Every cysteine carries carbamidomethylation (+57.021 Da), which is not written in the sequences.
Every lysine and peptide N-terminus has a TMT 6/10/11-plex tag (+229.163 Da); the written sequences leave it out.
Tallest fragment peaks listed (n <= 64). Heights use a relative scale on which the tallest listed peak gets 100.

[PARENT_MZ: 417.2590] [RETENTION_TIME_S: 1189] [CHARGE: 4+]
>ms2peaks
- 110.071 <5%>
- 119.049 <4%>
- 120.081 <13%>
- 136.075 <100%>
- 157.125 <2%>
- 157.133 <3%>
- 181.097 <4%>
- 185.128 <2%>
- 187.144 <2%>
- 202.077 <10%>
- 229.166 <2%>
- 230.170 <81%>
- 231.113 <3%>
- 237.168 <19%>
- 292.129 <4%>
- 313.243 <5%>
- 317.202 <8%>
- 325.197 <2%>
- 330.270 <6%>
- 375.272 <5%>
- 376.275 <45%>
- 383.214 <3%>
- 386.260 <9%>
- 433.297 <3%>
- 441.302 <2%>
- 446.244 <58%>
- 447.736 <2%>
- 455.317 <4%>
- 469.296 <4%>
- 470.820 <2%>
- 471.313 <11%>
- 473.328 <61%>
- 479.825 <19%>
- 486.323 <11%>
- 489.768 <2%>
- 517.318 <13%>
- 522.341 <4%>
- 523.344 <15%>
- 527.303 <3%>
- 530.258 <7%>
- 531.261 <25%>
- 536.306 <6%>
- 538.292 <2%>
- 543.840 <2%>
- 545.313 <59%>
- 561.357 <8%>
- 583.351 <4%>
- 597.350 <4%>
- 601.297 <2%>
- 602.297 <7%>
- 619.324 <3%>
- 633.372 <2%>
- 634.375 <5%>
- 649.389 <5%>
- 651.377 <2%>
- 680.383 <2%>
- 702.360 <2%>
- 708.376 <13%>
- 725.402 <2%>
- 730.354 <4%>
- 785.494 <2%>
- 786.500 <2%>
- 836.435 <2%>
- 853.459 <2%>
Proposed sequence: SEVYQKPK
Certainty: 0.99
Modifications: only the fixed ones
Error: -0.1 ppm
Explained intensity: 73%
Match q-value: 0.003
Measured neutral mass: 1665.007 Da
Interpreted peaks:
mz,ion
376.275,y(1) +K
473.328,y(2) +P
237.168,y(2)++
479.825,y(4)++ +QK
561.357,y(5)++ +Y
317.202,b(1) +S
446.244,b(2) +E
545.313,b(3) +V
708.376,b(4) +Y
836.435,b(5) +Q
597.350,b(6)++ +K
455.317,y(2)-H2O
471.313,y(4)-NH3++
527.303,b(3)-H2O
517.318,a(3)
680.383,a(4)
292.129,internal YQ
486.323,internal QK
649.389,internal YQK
136.075,Y immonium
230.170,tag ion

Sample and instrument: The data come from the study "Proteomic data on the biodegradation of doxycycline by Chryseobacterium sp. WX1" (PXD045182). The sample comes from Chryseobacterium sp. P567. Protein cleavage by trypsin. Precursors were fragmented using HCD; instrument: Orbitrap Exploris 480.